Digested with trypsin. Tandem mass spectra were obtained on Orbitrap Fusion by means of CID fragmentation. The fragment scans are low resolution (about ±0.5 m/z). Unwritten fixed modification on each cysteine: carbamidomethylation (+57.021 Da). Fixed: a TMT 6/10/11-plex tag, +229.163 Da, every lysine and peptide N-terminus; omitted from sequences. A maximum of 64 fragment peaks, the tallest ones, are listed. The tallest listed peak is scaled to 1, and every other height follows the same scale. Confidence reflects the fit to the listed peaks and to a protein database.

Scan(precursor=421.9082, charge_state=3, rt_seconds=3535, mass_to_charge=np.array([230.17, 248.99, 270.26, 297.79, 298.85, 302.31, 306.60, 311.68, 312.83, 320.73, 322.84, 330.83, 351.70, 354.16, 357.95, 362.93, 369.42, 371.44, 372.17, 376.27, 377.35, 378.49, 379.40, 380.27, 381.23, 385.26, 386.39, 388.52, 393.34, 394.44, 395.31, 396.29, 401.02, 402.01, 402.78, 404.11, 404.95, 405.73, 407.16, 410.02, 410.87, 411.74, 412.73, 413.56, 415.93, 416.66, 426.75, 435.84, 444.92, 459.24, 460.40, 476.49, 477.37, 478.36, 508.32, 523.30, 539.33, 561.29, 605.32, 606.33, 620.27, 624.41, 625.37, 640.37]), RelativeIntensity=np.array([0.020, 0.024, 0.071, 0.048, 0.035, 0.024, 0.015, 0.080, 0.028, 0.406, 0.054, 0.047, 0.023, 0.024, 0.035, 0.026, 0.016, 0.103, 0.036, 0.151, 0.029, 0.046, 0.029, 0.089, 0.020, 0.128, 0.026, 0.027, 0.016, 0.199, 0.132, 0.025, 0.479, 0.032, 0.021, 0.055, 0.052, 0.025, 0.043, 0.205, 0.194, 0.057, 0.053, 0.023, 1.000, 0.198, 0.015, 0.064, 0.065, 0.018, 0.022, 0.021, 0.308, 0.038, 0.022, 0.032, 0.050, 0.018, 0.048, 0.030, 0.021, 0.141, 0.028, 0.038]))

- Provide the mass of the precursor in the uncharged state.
  1262.703 Da, where the mass equals 3 times (m/z − 1.00728).

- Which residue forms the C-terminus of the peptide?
  That is lysine (K).

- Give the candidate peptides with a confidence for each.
  GHDTFTK (confidence 85%)

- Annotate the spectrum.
  415.93 prec-H2O^3, 320.73 b4^2, 477.37 y2, 394.44 b5^2, 376.27 y1, 624.41 y3, 385.26 b5-H2O^2, 311.68 b4-H2O^2, 539.33 b3, 478.36 y2 iso1, 640.37 b4, 377.35 y1 iso1, 625.37 y3 iso1

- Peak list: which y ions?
  y1, y2 and y3.

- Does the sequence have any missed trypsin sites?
  Count: 0.

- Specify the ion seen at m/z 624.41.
  Ion: y3. m/z: 624.41. Corresponds to the last 3 residues (FTK), charge 1+.